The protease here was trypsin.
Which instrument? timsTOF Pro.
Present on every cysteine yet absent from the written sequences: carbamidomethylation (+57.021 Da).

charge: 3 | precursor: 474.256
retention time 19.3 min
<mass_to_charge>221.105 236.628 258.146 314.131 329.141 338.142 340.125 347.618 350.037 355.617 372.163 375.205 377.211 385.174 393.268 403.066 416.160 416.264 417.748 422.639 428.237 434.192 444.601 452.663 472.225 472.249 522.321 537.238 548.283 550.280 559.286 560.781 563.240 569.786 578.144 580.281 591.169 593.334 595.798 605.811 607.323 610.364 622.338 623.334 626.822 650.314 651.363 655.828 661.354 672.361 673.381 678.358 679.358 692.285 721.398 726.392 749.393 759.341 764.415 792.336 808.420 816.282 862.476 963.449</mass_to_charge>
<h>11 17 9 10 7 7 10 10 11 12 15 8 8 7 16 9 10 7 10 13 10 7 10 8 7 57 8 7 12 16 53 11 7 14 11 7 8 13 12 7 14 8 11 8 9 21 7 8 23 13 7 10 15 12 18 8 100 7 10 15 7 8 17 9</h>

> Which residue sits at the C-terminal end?
The residue is arginine (R).

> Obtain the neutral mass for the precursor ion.
First m/z − 1.00728, then × 3: 1419.746 Da.

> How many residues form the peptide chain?
A total of 14 residues.

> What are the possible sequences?
VLAHEGAALSPEAR
How sure: firm
Other possibilities: n/a

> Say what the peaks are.
375.205 y3, 472.249 y4, 236.628 y4²⁺, 559.286 y5, 672.361 y6, 661.354 y13²⁺, 607.323 b6, 678.358 b7, 749.393 b8, 862.476 b9, 726.392 y7-NH3, 560.781 y11-NH3²⁺, 595.798 y12-H2O²⁺, 721.398 a8, 385.174 internal SPEA

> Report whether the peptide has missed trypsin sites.
No site was missed.

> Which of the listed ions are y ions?
y3, y4, y5, y6 and y13.